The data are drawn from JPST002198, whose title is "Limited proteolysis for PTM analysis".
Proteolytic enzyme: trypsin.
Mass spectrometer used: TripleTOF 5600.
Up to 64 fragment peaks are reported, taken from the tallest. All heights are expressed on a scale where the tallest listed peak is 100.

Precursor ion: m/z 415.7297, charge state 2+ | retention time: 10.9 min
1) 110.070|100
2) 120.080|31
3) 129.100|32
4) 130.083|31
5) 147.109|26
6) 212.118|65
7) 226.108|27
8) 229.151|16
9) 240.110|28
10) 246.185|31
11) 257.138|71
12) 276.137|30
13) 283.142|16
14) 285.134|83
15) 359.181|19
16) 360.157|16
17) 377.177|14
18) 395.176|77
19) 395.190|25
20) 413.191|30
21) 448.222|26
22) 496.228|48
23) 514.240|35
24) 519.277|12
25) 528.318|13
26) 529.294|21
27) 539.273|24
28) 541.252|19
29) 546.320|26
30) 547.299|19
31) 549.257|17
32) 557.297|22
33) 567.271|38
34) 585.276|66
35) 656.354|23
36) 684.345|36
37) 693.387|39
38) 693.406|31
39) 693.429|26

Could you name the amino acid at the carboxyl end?
Lysine, symbol K.

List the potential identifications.
HFQTAVK
Estimated confidence: 99%

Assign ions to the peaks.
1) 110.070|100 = immonium H
2) 120.080|31 = immonium F
3) 129.100|32 = y1-H2O
4) 130.083|31 = unknown
5) 147.109|26 = unknown
6) 212.118|65 = unknown
7) 226.108|27 = unknown
8) 229.151|16 = y2-NH3
9) 240.110|28 = unknown
10) 246.185|31 = y2
11) 257.138|71 = a2
12) 276.137|30 = unknown
13) 283.142|16 = unknown
14) 285.134|83 = b2
15) 359.181|19 = unknown
16) 360.157|16 = unknown
17) 377.177|14 = unknown
18) 395.176|77 = b3-H2O
19) 395.190|25 = unknown
20) 413.191|30 = b3
21) 448.222|26 = unknown
22) 496.228|48 = b4-H2O
23) 514.240|35 = b4
24) 519.277|12 = unknown
25) 528.318|13 = y5-H2O
26) 529.294|21 = y5-NH3
27) 539.273|24 = unknown
28) 541.252|19 = unknown
29) 546.320|26 = y5
30) 547.299|19 = unknown
31) 549.257|17 = unknown
32) 557.297|22 = unknown
33) 567.271|38 = b5-H2O
34) 585.276|66 = b5
35) 656.354|23 = unknown
36) 684.345|36 = b6
37) 693.387|39 = y6
38) 693.406|31 = unknown
39) 693.429|26 = unknown

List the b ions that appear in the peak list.
b2, b3, b4, b5 and b6.